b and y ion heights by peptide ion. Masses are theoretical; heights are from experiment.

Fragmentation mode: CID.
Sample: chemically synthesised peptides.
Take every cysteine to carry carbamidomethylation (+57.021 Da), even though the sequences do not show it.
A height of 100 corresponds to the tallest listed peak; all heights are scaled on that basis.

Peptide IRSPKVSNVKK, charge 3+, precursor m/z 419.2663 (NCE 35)
BEGIN PEAKS
pk 147.113 10 y1+
pk 275.208 5 y2+
pk 337.713 10 y6++
pk 341.224 30 b6++
pk 384.740 10 b7++
pk 401.761 25 y7++
pk 488.319 15 y4+
pk 491.296 20 b9++
pk 493.803 5 y9++
pk 555.343 100 b10++
pk 575.351 20 y5+
pk 582.372 15 b5+
END PEAKS

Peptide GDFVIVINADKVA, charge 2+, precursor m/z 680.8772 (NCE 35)
BEGIN PEAKS
pk 317.218 1 y3+
pk 419.193 4 b4+
pk 532.277 12 b5+
pk 586.819 68 b11++
pk 617.325 6 y6+
pk 631.345 23 b6+
pk 636.353 100 b12++
pk 652.366 5 y12++
pk 730.409 4 y7+
pk 744.429 17 b7+
pk 829.478 4 y8+
pk 858.472 2 b8+
pk 929.509 2 b9+
pk 942.562 2 y9+
pk 1044.536 6 b10+
pk 1172.631 67 b11+
pk 1271.699 1 b12+
END PEAKS

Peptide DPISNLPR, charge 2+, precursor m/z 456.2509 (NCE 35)
BEGIN PEAKS
pk 175.119 2 y1+
pk 213.087 9 b2+
pk 272.172 32 y2+
pk 326.171 32 b3+
pk 350.211 17 y6++
pk 385.256 13 y3+
pk 398.737 18 y7++
pk 413.203 13 b4+
pk 499.299 28 y4+
pk 527.246 3 b5+
pk 586.331 100 y5+
pk 640.330 22 b6+
pk 699.415 25 y6+
END PEAKS

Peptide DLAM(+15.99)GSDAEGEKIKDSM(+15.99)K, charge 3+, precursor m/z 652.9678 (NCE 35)
BEGIN PEAKS
pk 229.118 10 b2+
pk 300.155 8 b3+
pk 381.180 6 y3+
pk 433.244 2 y7++
pk 447.191 7 b4+
pk 496.207 2 y4+
pk 504.212 1 b5+
pk 526.276 4 y9++
pk 591.244 2 b6+
pk 626.316 12 y11++
pk 683.830 8 y12++
pk 706.271 2 b7+
pk 727.346 9 y13++
pk 755.856 95 y14++
pk 788.862 9 b15++
pk 829.374 77 y15++
pk 865.481 100 y7+
pk 905.895 2 b17++
pk 906.351 2 b9+
END PEAKS

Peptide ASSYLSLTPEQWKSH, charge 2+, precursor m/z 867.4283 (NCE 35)
BEGIN PEAKS
pk 371.204 4 y3+
pk 409.172 2 b4+
pk 456.222 1 y7++
pk 522.256 4 b5+
pk 557.283 8 y4+
pk 606.804 3 y10++
pk 609.288 2 b6+
pk 663.346 8 y11++
pk 685.342 8 y5+
pk 722.372 4 b7+
pk 744.878 10 y12++
pk 746.378 2 b13++
pk 788.394 17 y13++
pk 789.894 4 b14++
pk 814.384 4 y6+
pk 823.420 10 b8+
pk 831.910 2 y14++
pk 911.437 100 y7+
pk 1012.485 61 y8+
pk 1049.515 1 b10+
pk 1125.569 17 y9+
pk 1177.573 3 b11+
pk 1212.601 37 y10+
pk 1325.685 6 y11+
pk 1363.653 2 b12+
pk 1491.748 2 b13+
pk 1578.780 6 b14+
END PEAKS

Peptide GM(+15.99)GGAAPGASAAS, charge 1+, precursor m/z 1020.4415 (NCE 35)
BEGIN PEAKS
pk 560.267 100 y7+
pk 615.255 2 b8+
pk 631.305 11 y8+
pk 686.293 14 b9+
pk 702.342 2 y9+
pk 759.363 2 y10+
pk 773.325 11 b10+
pk 816.385 10 y11+
pk 844.362 19 b11+
pk 915.399 64 b12+
pk 963.420 3 y12+
END PEAKS

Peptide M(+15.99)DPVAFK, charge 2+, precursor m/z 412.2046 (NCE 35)
BEGIN PEAKS
pk 147.113 5 y1+
pk 263.070 42 b2+
pk 281.173 16 y5++
pk 294.181 11 y2+
pk 365.218 20 y3+
pk 459.191 5 b4+
pk 464.287 5 y4+
pk 530.228 5 b5+
pk 561.340 100 y5+
pk 676.366 11 y6+
pk 677.296 9 b6+
END PEAKS

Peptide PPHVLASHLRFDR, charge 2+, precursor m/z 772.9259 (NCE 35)
BEGIN PEAKS
pk 332.172 4 b3+
pk 420.230 1 b8++
pk 431.240 8 b4+
pk 437.214 5 y3+
pk 544.324 7 b5+
pk 554.822 3 b10++
pk 593.315 1 y4+
pk 607.344 4 y10++
pk 615.361 8 b6+
pk 628.357 3 b11++
pk 675.873 54 y11++
pk 685.870 36 b12++
pk 702.393 4 b7+
pk 706.399 4 y5+
pk 724.399 23 y12++
pk 839.452 3 b8+
pk 843.458 1 y6+
pk 930.490 3 y7+
pk 952.536 4 b9+
pk 1001.528 3 y8+
pk 1108.637 5 b10+
pk 1114.612 3 y9+
pk 1213.680 1 y10+
pk 1255.706 1 b11+
pk 1370.733 100 b12+
END PEAKS